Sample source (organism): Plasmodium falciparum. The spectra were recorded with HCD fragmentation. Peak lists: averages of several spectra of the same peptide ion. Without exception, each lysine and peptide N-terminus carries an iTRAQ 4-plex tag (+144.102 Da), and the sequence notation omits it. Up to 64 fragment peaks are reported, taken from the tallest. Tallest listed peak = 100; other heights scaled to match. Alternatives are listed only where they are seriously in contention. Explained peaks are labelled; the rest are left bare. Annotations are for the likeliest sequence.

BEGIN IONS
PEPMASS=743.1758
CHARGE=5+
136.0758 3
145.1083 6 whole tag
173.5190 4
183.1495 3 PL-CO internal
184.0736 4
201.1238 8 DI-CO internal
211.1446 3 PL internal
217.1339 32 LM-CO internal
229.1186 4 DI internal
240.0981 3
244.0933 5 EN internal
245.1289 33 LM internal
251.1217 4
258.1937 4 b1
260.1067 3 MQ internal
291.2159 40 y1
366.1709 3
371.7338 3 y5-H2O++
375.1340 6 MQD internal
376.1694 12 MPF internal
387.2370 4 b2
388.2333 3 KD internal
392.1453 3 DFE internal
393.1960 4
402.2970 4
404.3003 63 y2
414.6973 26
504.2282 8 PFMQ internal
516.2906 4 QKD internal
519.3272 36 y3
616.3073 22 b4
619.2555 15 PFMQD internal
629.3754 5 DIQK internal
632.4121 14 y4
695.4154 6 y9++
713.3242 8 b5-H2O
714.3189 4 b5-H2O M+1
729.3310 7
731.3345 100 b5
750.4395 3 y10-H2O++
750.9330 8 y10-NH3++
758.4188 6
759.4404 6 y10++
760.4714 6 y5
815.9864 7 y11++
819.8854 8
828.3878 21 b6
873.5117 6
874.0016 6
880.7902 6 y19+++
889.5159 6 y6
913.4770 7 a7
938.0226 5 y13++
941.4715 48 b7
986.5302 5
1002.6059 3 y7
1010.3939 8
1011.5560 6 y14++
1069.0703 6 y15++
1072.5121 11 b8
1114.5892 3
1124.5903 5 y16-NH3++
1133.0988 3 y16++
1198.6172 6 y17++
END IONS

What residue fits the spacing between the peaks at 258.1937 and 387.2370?
Delta = 129.0433; match: glutamate (E) (residue mass 129.0426).

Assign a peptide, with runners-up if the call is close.
* IENDDPLMPFMQDFEDIQKDIEQLDIK, 0.99

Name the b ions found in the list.
b1, b2, b4, b5, b6, b7 and b8.

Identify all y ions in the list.
y1, y2, y3, y4, y5, y6, y7, y9, y10, y11, y13, y14, y15, y16, y17 and y19.

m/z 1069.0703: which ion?
The ion y15++ gives the peak at m/z 1069.0703; it corresponds to the last 15 residues (DFEDIQKDIEQLDIK), charge 2+.